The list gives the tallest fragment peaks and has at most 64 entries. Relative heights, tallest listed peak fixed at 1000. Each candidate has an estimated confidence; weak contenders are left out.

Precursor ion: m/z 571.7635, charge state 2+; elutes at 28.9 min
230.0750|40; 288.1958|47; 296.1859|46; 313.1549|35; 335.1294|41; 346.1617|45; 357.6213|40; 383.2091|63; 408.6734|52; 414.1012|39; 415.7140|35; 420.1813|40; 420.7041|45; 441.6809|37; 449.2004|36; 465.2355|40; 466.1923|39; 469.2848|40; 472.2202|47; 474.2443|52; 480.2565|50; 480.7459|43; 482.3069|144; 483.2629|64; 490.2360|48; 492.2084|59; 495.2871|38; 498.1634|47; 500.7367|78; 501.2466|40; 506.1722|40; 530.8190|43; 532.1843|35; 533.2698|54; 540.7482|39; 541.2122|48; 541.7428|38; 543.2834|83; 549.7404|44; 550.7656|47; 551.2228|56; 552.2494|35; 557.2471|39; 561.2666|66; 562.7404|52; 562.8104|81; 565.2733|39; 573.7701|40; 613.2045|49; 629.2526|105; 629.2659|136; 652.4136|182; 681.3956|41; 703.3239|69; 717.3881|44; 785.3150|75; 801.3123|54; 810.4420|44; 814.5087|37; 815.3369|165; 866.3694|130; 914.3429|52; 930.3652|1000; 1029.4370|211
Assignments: 466.1923 (y4), 629.2659 (y5), 815.3369 (y6), 930.3652 (y7), 1029.4370 (y8), 866.3694 (y7-CH4SO)
Peptide call: IVDWYM[+15.9949]DGK [99%]
Modified residues: oxidation on M6
Calculated monoisotopic mass: 1141.5114 Da
Explained intensity: 35%
From protein: S-(hydroxymethyl)glutathione dehydrogenase (CCNA_02601, A0A0H3CCJ0)
Residues: 326-334
Order not fixed by the main ion series: M6-K9

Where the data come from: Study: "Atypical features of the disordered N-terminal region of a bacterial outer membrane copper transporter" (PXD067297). The sample was prepared from Caulobacter vibrioides NA1000. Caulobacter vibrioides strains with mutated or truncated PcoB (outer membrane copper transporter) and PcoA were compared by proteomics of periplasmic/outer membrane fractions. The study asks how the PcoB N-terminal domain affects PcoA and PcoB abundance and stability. Proteolysis was carried out with trypsin. The mass spectrometer was timsTOF Pro.